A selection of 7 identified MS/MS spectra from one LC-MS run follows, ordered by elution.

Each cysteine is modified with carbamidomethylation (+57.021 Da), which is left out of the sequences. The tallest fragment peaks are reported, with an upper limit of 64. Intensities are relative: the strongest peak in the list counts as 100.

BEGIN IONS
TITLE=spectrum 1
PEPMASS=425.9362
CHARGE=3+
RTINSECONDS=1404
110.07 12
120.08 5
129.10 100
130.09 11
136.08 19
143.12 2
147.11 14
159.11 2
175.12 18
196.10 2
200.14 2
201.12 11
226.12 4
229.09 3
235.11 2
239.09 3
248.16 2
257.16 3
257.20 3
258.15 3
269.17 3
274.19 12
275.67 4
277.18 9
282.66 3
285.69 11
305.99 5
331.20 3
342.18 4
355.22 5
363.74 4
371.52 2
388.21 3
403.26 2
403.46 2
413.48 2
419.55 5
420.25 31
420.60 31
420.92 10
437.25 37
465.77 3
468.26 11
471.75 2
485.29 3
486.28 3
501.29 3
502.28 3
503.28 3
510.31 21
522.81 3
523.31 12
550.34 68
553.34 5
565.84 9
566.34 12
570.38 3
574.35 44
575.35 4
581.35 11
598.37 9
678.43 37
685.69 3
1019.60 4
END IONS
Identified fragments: {"129.10": "b2++", "136.08": "imm Y", "175.12": "y1", "229.09": "int. NN", "257.16": "y2-NH3", "257.20": "b2", "274.19": "y2", "275.67": "y4++", "342.18": "int. NNI", "355.22": "b6-NH3++", "363.74": "b6++", "437.25": "y3", "468.26": "b4-NH3", "485.29": "b4", "510.31": "y8++", "550.34": "y4", "565.84": "y9-NH3++", "566.34": "y9-NH3++ 13C", "570.38": "a5", "574.35": "y9++", "581.35": "b5-NH3", "598.37": "b5", "678.43": "y5", "1019.60": "y8"}
Proposed peptide: KKNNIKLYVR
How sure: very high, 99%
Modifications: none | Calculated mass: 1274.7823 Da | Matched intensity: 65% | Neutral mass: 1274.787 Da | Order taken from the database: none

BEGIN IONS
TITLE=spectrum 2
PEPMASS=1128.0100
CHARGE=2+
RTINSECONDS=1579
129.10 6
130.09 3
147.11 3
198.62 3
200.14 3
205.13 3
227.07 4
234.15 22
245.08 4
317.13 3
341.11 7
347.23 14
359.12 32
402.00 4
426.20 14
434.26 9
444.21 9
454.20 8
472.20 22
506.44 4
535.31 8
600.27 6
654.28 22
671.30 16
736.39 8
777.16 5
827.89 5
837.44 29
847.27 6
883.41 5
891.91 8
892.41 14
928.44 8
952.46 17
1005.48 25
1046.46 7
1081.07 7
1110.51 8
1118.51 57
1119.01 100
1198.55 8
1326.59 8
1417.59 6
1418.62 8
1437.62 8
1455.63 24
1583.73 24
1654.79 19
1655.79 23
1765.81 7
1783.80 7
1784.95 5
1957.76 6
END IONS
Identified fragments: {"129.10": "y1-H2O", "130.09": "y1-NH3", "147.11": "y1", "200.14": "int. AK", "227.07": "b2-H2O", "234.15": "y2", "245.08": "b2", "341.11": "b3-H2O", "347.23": "y3", "359.12": "b3", "434.26": "y4", "444.21": "a4", "454.20": "b4-H2O", "472.20": "b4", "535.31": "y5", "600.27": "b5", "654.28": "b6-NH3", "671.30": "b6", "736.39": "y7", "827.89": "y15++", "837.44": "y8", "883.41": "y16-NH3++", "891.91": "y16++", "892.41": "y16++ 13C", "928.44": "b8", "952.46": "y9", "1005.48": "y18++", "1118.51": "parent-H2O++", "1119.01": "parent-NH3++", "1326.59": "y12", "1417.59": "b12", "1437.62": "y13-H2O", "1455.63": "y13", "1583.73": "y14", "1765.81": "y16-NH3"}
Proposed peptide: EDNIQAKEENMDTSNTSISK at M+1
How sure: high, 90%
Modifications: none | Calculated mass: 2253.0067 Da | Matched intensity: 80% | Neutral mass: 2254.005 Da (M+1 peak) | Order taken from the database: E1-D2, E9-M11, S14-N15

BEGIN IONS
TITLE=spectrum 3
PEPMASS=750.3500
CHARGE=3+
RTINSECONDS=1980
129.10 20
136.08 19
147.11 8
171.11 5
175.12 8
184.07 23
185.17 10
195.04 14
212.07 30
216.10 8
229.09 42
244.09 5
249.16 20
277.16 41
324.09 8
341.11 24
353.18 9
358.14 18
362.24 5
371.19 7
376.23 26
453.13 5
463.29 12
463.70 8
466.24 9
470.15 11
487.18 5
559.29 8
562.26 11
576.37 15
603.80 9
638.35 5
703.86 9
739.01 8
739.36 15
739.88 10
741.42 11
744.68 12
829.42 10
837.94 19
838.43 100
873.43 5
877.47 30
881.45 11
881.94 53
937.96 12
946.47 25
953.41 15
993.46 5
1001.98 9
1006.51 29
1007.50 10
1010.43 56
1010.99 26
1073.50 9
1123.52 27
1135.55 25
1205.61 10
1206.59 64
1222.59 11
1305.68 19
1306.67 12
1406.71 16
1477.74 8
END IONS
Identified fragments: {"129.10": "y1-H2O", "147.11": "y1", "171.11": "int. VA", "212.07": "b2-NH3", "216.10": "int. NE-CO", "229.09": "b2", "244.09": "int. NE", "341.11": "b3-NH3", "358.14": "b3", "362.24": "y3", "371.19": "int. PTAT", "463.29": "y4", "470.15": "b4-NH3", "487.18": "b4", "576.37": "y5", "603.80": "y11++", "703.86": "y13++", "744.68": "parent-NH3+++", "829.42": "y16-H2O++", "838.43": "y16++", "873.43": "y17-NH3++", "877.47": "y8", "881.94": "y17++", "946.47": "y18++", "1001.98": "y19-H2O++", "1006.51": "y9", "1010.99": "y19++", "1135.55": "y10", "1206.59": "y11", "1406.71": "y13", "1477.74": "y14"}
Proposed peptide: NNEESPTATVAEQ[Deamidated]GEDITSKK
How sure: high, 90%
Modifications: deamidation on Q13 | Calculated mass: 2248.0343 Da | Matched intensity: 57% | Neutral mass: 2248.028 Da | Order taken from the database: P6-T7, T9-V10, G14-D16, S19-K20

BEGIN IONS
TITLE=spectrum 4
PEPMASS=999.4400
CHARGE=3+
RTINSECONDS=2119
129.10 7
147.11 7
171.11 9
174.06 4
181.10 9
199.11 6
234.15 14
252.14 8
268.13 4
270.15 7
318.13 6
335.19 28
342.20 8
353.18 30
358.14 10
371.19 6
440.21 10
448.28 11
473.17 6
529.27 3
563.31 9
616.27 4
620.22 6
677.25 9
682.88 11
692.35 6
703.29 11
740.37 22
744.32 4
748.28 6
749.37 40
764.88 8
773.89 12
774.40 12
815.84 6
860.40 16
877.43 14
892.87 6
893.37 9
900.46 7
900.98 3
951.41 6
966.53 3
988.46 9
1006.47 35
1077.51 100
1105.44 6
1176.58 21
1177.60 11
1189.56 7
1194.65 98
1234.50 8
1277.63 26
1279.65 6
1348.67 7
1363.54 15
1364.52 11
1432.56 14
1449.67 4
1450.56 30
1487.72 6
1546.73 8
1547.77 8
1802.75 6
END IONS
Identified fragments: {"129.10": "y1-H2O", "147.11": "y1", "171.11": "int. VA", "181.10": "int. PT-H2O", "199.11": "int. PT", "234.15": "y2", "252.14": "int. PTA-H2O", "270.15": "int. PTA", "318.13": "int. TTD", "335.19": "y3", "371.19": "int. PTAT", "448.28": "y4", "563.31": "y5", "692.35": "y6", "749.37": "y7", "764.88": "y15-H2O++", "773.89": "y15++", "774.40": "y15++ 13C", "815.84": "b15-H2O++", "860.40": "y8-NH3", "877.43": "y8", "951.41": "b18-H2O++", "988.46": "y9-H2O", "1006.47": "y9", "1077.51": "y10", "1105.44": "b10", "1176.58": "y11", "1234.50": "b11", "1277.63": "y12", "1348.67": "y13", "1363.54": "b12", "1432.56": "b13-H2O", "1450.56": "b13", "1802.75": "b17-H2O"}
Proposed peptide: [Carbamyl]-MTTDEGAKNNEESPTATVAEQGEDITSK
How sure: high, 90%
Modifications: carbamylation on the N-terminus | Calculated mass: 2995.3200 Da | Matched intensity: 61% | Neutral mass: 2995.298 Da | Order taken from the database: M1-N10, P14-T15

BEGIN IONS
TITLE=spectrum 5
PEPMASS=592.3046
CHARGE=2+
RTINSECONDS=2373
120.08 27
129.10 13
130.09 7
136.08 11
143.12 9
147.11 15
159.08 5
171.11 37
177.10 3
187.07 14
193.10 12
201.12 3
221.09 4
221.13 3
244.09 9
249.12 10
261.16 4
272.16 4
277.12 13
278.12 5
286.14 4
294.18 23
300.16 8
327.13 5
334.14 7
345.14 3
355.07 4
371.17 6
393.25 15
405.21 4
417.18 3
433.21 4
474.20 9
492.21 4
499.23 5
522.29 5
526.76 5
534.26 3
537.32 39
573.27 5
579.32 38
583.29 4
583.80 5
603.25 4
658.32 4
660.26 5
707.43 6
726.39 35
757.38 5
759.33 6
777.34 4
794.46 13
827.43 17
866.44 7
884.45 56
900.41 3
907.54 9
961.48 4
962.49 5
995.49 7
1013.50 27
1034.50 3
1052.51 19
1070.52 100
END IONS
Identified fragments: {"120.08": "imm F", "129.10": "y1-H2O", "130.09": "y1-NH3", "143.12": "a2", "147.11": "y1", "159.08": "int. GT", "171.11": "b2", "187.07": "int. GQ[Deamidated]", "221.13": "int. TF-CO", "244.09": "int. GQ[Deamidated]G", "249.12": "int. TF", "272.16": "a3", "286.14": "int. GEV", "294.18": "y2", "300.16": "b3", "334.14": "int. FGE", "345.14": "int. GQ[Deamidated]GT", "393.25": "y3", "405.21": "y7-H2O++", "433.21": "int. FGEV", "522.29": "y4", "526.76": "y10-H2O++", "579.32": "y5", "726.39": "y6", "827.43": "y7", "866.44": "y8-H2O", "884.45": "y8", "995.49": "y9-H2O", "1013.50": "y9", "1052.51": "y10-H2O", "1070.52": "y10"}
Proposed peptide: IGQ[Deamidated]GTFGEVFK
How sure: very high, 99%
Modifications: deamidation on Q3 | Calculated mass: 1182.5921 Da | Matched intensity: 71% | Neutral mass: 1182.595 Da | Order taken from the database: none

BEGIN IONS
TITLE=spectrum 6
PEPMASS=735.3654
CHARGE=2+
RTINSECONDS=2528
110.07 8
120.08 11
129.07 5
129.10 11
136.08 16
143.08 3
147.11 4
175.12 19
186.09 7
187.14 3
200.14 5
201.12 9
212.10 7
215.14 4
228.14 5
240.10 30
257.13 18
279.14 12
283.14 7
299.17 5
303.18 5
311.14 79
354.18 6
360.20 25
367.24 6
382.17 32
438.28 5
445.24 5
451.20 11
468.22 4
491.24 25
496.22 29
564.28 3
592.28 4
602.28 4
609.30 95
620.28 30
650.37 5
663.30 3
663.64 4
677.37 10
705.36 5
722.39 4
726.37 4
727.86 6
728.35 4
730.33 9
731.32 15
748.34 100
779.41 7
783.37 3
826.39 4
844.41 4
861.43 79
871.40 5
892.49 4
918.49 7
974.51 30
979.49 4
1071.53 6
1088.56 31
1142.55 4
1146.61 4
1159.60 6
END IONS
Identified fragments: {"143.08": "int. AA", "175.12": "y1", "186.09": "int. AN", "200.14": "int. NL-CO", "212.10": "a2", "228.14": "int. NL", "240.10": "b2", "257.13": "int. AAN", "283.14": "a3", "299.17": "int. ANL", "303.18": "y2", "311.14": "b3", "354.18": "a4", "360.20": "y3", "382.17": "b4", "468.22": "a5", "491.24": "y4", "496.22": "b5", "592.28": "b6-NH3", "602.28": "y5-H2O", "609.30": "b6", "620.28": "y5", "705.36": "b7-NH3", "722.39": "b7", "730.33": "y6-H2O", "731.32": "y6-NH3", "748.34": "y6", "844.41": "y7-NH3", "861.43": "y7", "974.51": "y8", "979.49": "b9", "1071.53": "y9-NH3", "1088.56": "y9", "1159.60": "y10"}
Proposed peptide: [Gln->pyro-Glu]-QQAANLIQEMGQR
How sure: very high, 99%
Modifications: cyclisation to pyroglutamate on the N-terminus | Calculated mass: 1468.7093 Da | Matched intensity: 80% | Neutral mass: 1468.716 Da | Order taken from the database: Q1-Q2

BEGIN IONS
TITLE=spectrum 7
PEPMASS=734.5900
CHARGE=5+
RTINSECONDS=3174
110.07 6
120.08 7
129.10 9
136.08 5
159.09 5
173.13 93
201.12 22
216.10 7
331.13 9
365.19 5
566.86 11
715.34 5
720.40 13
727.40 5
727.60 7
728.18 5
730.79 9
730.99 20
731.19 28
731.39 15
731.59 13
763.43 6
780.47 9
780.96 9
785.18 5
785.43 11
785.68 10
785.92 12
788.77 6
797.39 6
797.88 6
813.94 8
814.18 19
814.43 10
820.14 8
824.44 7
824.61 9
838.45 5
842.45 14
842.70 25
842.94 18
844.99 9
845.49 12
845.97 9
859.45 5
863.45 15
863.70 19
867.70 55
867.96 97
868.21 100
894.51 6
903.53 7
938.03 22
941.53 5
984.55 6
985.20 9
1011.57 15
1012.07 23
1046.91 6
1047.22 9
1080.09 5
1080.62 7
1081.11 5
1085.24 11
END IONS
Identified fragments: {"110.07": "imm H", "120.08": "imm F", "159.09": "imm W", "173.13": "a2", "201.12": "b2", "331.13": "int. TND", "566.86": "y9++", "720.40": "y18+++", "730.79": "parent-H2O^5", "730.99": "parent-NH3^5", "731.19": "parent-NH3^5 13C", "731.39": "parent-NH3^5 13C2", "731.59": "parent-NH3^5 13C3", "780.47": "y13++", "844.99": "y14++", "894.51": "y15++", "938.03": "y16++", "941.53": "y24+++", "984.55": "y25+++", "1011.57": "y17++", "1012.07": "y17++ 13C", "1080.09": "y18++"}
Proposed peptide: SLTNDWEDHLAVKHFSVEGQLEFRALLFIPR at M+1
How sure: high, 90%
Modifications: none | Calculated mass: 3666.8947 Da | Matched intensity: 37% | Neutral mass: 3667.914 Da (M+1 peak) | Order taken from the database: S1-L2, T3-W6, D8-K13, G19-E22, F23-R31

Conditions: The sample derives from Homo sapiens. enzyme=trypsin. Fragmentation mode: HCD.